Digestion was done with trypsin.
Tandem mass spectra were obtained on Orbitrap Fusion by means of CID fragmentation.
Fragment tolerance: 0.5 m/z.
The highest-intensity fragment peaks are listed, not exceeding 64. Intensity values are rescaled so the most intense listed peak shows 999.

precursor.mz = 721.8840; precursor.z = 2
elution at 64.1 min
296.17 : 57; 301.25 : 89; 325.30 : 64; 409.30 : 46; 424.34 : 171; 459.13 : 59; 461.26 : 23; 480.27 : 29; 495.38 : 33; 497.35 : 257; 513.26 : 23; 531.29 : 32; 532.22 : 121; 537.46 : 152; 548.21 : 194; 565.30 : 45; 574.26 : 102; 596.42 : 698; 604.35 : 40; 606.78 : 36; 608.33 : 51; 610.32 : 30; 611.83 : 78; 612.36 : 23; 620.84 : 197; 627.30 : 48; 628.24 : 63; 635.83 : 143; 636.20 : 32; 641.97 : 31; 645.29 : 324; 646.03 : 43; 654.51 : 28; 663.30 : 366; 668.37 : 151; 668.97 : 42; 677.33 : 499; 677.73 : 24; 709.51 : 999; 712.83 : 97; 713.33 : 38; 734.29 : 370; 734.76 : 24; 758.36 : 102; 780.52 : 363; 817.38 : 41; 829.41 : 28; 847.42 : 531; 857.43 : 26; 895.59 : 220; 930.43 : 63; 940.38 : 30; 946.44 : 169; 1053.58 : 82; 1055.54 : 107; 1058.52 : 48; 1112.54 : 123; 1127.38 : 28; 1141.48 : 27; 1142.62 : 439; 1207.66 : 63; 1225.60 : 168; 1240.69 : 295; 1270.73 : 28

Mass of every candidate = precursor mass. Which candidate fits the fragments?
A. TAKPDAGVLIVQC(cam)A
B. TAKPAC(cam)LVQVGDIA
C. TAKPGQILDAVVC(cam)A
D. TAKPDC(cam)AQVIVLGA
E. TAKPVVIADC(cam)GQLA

The answer is E. Matching b and y ions: 7 for A, 7 for B, 6 for C, 7 for D and 19 for E.

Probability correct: 99%
Fragment annotation:
548.21	y5
663.30	y6 +D
734.29	y7 +A
847.42	y8 +I
946.44	y9 +V
1142.62	y11 +PV
1270.73	y12 +K
635.83	y12(2+)
301.25	b3 +TAK
497.35	b5 +PV
596.42	b6 +V
709.51	b7 +I
780.52	b8 +A
895.59	b9 +D
1055.54	b10 +C(cam)
1112.54	b11 +G
1240.69	b12 +Q
620.84	b12(2+)
677.33	b13(2+) +L
531.29	y5-NH3
645.29	y6-H2O
829.41	y8-H2O
480.27	b5-NH3
712.83	precursor-H2O(2+)